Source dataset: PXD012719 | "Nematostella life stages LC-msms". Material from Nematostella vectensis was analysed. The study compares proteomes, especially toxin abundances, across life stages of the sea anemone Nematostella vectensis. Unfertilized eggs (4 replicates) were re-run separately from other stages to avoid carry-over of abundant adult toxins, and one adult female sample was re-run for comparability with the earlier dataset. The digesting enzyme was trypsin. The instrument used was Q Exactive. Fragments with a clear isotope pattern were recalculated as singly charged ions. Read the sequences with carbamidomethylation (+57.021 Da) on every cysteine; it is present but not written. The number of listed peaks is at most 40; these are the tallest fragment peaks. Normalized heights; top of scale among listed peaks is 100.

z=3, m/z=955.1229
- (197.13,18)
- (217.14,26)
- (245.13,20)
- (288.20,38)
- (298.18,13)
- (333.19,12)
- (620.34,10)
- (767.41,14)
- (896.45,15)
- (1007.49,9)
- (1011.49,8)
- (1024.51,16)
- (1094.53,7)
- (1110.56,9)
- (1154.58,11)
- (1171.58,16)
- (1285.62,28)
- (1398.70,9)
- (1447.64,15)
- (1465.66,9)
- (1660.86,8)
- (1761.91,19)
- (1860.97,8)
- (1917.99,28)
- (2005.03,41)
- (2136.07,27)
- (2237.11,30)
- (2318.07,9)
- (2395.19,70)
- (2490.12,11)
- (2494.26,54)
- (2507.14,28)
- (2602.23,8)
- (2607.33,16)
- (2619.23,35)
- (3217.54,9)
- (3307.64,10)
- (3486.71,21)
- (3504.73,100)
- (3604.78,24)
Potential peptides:
1) LMIGMFDRDNNGTINFQEFSSLWK, 90%
Mods: none
Chemical formula: C128H191N33O38S2
Calculated mass: 2862.3469 Da
Share of listed intensity explained: 27%
Backbone bonds with an ion: 10 of 23
Protein: EF-hand domain-containing protein (NEMVEDRAFT_v1g236562, A7RRG9)
Observed mass: 2862.347 Da
Interpreted peaks: y2 = 333.19, y5 = 620.34, y6 = 767.41, y7 = 896.45, y8 = 1024.51, y9 = 1171.58, y10 = 1285.62, y11 = 1398.70, y19 = 2318.07, y22 = 2619.23, b2 = 245.13, b13 = 1465.66, b13-H2O = 1447.64, a2 = 217.14